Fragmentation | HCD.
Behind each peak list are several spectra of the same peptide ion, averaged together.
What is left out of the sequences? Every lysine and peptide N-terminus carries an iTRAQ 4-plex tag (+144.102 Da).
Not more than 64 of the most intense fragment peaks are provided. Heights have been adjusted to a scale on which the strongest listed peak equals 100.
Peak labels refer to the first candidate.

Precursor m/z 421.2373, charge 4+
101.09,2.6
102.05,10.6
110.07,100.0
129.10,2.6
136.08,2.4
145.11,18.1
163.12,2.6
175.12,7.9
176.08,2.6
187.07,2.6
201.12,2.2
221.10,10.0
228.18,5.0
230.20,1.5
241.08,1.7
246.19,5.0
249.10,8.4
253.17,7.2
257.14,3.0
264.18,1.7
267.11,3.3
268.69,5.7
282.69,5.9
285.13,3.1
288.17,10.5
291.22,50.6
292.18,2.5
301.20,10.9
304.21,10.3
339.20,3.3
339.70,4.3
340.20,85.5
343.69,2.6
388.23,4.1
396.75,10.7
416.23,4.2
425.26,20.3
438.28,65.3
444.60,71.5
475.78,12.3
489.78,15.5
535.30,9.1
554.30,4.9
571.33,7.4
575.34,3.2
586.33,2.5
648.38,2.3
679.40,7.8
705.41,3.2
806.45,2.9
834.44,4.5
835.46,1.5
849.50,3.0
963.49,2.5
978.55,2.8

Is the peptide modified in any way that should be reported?
No.

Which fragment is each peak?
291.22 = y1 | 438.28 = y2 | 575.34 = y3 | 288.17 = y3++ | 292.18 = b1 | 282.69 = b2++ | 679.40 = b3 | 340.20 = b3++ | 396.75 = b4++ | 849.50 = b5 | 425.26 = b5++ | 978.55 = b6 | 489.78 = b6++ | 554.30 = b7++ | 343.69 = y4-H2O++ | 388.23 = b4-NH3++ | 264.18 = a1 | 187.07 = internal GE | 249.10 = internal EH-H2O | 257.14 = internal HF-CO | 267.11 = internal EH | 285.13 = internal HF | 102.05 = Imm-E | 110.07 = Imm-H | 145.11 = intact tag

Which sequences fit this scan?
- FKDLGEEHFK, probability 99%

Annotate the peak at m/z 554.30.
The ion b7++ accounts for m/z 554.30: the first 7 residues (FKDLGEE), charge 2+.

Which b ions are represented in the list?
b1, b2, b3, b4, b5, b6 and b7.

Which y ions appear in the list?
y1, y2 and y3.